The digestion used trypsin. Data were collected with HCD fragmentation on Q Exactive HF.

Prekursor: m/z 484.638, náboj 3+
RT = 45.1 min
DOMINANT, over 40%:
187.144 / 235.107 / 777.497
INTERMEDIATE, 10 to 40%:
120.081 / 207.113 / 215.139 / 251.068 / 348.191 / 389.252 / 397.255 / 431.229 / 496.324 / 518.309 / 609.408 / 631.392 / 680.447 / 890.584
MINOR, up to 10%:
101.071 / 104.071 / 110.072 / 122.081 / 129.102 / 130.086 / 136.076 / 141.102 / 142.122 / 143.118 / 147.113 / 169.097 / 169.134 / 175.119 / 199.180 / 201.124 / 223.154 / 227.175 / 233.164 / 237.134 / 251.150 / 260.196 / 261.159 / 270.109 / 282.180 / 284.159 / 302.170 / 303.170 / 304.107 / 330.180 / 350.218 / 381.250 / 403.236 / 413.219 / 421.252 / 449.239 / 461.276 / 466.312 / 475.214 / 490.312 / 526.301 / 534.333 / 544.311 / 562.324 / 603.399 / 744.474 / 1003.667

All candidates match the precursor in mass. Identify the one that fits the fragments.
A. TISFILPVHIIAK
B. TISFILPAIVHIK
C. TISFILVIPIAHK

TISFILPAIVHIK, listed as B.

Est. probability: 99%
Annotation: 187.14 a2, 777.50 y7, 235.11 internal SF, 348.19 internal ISF, 389.25 y7^2, 207.11 internal SF-28, 518.31 internal PAIVH, 215.14 b2, 397.26 y3, 631.39 internal PAIVHI, 431.23 b4-18, 680.45 y6, 890.58 y8, 609.41 y5, 496.32 y4, 120.08 imm(F), 350.22 internal IVH, 251.15 internal HI, 169.10 internal PA, 284.16 b3-18, 449.24 b4, 544.31 b5-18, 129.10 y1-18, 282.18 internal LPA, 110.07 imm(H), 147.11 y1, 199.18 internal IL-28, 233.16 internal FI-28, 302.17 b3, 237.13 internal VH, 260.20 y2, 141.10 internal PA-28, 1003.67 y9, 261.16 internal FI, 421.25 internal AIVH, 381.25 internal PAIV, 330.18 internal ISF-18, 562.32 b5, 223.15 internal HI-28, 130.09 y1-17, 461.28 internal ISFI, 227.18 internal IL, 201.12 internal IS